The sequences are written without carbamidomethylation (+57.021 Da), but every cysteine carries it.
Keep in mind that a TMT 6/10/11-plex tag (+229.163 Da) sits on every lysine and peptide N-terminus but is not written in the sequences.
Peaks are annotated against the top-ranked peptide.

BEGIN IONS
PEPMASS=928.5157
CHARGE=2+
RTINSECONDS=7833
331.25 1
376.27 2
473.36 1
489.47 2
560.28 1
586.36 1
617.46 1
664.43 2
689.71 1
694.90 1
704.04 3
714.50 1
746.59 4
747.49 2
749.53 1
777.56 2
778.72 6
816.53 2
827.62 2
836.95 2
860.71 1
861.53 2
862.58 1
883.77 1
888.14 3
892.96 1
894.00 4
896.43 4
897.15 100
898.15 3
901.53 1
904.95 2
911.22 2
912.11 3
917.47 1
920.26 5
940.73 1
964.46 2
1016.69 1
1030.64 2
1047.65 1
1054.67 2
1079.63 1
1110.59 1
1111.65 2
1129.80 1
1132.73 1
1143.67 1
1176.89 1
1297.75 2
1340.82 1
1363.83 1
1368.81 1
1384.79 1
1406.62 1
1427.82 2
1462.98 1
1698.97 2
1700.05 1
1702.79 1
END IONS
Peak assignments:
y1+	376.27
y4+	746.59
a6+	896.43
y4+ M+1	747.49
Assignment: TVSFIM(+15.99)ADEQLK - highly likely
Elemental formula: C77[13C]8H140N16[15N]2O25S | Calculated mass: 1855.0167 Da | Precursor mass error: +0.1 ppm | Share of listed intensity explained: 6% | Observed mass: 1855.017 Da | Order not fixed by the main ion series: T1-D8, E9-L11

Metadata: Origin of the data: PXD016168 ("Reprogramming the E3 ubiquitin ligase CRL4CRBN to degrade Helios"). The material is from Homo sapiens. Sample conditions: run type: fraction series; strain: Jurkat; material: cells; health: T-cell acute lymphoblastic leukemia cell line; time: 4 hours; tmt channels: vehicle (DMSO) x3, ALV1 1 µM, ALV2 1 µM; fraction: 17. The peptides come from proteins digested with trypsin. MS2 spectra: CID, acquired on Orbitrap Fusion Lumos. Fragments were measured at unit resolution, so match them within 0.5 m/z.